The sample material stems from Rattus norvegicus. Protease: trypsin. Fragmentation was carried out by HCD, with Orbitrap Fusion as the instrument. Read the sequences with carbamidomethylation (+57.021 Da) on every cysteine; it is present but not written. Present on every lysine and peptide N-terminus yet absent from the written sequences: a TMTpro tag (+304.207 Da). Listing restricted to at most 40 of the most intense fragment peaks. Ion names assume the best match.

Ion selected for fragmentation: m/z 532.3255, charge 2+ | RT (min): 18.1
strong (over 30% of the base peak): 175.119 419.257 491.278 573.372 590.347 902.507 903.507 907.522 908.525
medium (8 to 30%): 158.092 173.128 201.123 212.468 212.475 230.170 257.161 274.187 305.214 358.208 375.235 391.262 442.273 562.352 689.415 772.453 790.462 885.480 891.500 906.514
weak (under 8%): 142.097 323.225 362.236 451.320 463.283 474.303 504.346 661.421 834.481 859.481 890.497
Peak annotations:
m/z 175.119: y1
m/z 274.187: y2
m/z 375.235: y3
m/z 474.303: y4
m/z 573.372: y5
m/z 362.236: b1
m/z 491.278: b2
m/z 590.347: b3
m/z 689.415: b4
m/z 790.462: b5
m/z 158.092: y1-NH3
m/z 257.161: y2-NH3
m/z 358.208: y3-NH3
m/z 772.453: b5-H2O
m/z 463.283: a2
m/z 562.352: a3
m/z 661.421: a4
m/z 173.128: internal VT-CO
m/z 201.123: internal VT
m/z 305.214: cleaved tag
Proposed peptides:
#1 GEVVTVR 99%
Formula: C40[13C]7H83N11[15N]2O14
Intensity explained: 49%
Backbone bonds with an ion: 6 of 6
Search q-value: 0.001
Source protein: Golgi resident protein GCP60 (Acbd3, Q7TNY6)
Residues the ladder does not order: none